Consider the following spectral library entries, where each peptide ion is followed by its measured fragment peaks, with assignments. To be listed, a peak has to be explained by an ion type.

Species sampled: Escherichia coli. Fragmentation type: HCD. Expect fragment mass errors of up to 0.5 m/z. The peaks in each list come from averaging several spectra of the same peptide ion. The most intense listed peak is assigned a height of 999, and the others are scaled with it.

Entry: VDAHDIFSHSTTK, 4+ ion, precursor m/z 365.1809
248.2	495	y2
349.3	377	y3
436.3	999	y4
437.2	332	y4 isotope
573.4	306	y5
660.4	578	y6
807.4	401	y7
Reliability: 99%